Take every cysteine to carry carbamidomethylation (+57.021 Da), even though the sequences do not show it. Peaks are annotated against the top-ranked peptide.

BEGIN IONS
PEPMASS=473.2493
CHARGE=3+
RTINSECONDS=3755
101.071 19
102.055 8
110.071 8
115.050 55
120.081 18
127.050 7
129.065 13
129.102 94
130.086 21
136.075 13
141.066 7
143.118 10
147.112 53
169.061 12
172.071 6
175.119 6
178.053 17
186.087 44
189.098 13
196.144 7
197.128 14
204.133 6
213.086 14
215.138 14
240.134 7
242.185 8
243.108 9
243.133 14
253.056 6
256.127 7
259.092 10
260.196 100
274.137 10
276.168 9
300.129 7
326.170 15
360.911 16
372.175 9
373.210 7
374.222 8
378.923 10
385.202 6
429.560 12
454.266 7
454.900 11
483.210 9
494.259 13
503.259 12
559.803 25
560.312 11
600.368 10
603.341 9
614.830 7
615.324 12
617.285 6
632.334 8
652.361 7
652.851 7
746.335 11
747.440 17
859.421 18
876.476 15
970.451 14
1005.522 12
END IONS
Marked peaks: 147.112 -> y1 +K | 260.196 -> y2 +I | 600.368 -> y5 +KPD | 747.440 -> y6 +F | 374.222 -> y6(2+) | 876.476 -> y7 +E | 1005.522 -> y8 +E | 503.259 -> y8(2+) | 559.803 -> y9(2+) +L | 115.050 -> b2 +GG | 172.071 -> b3 +G | 300.129 -> b4 +Q | 129.102 -> y1-18 | 130.086 -> y1-17 | 242.185 -> y2-18 | 454.266 -> y4-18 | 494.259 -> y8-18(2+) | 614.830 -> y10-18(2+) | 615.324 -> y10-17(2+) | 186.087 -> internal-GQ | 213.086 -> internal-PD | 215.138 -> internal-LE-28 | 243.108 -> internal-GGQ | 243.133 -> internal-LE | 259.092 -> internal-EE | 276.168 -> internal-FK | 326.170 -> internal-PDI | 372.175 -> internal-LEE | 101.071 -> imm Q | 102.055 -> imm E | 120.081 -> imm F
Leading candidate: GGGQLEEFKPDIK [confident, 99%]
Modified residues: none
Calculated mass: 1416.7249 Da
Precursor error: +0.8 ppm
Bonds covered: 9 of 12
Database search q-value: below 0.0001
Protein: NAD-disulfide oxidoreductase (BATR1942_13880, A0ABM5M0M1)
Residues: 340-352
Taxon: Bacillus atrophaeus
Residues the ladder does not order: K9-D11

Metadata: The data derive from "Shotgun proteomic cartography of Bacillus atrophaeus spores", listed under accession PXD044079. The origin of the sample is Bacillus atrophaeus ATCC 9372. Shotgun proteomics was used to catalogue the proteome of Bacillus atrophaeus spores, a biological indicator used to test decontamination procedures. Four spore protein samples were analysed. Sample details: strain: ATCC 9372; material: spores; extract: SDS-PAGE single band, trypsin digest. Proteins were cut into peptides with trypsin. Data were collected on Q Exactive HF.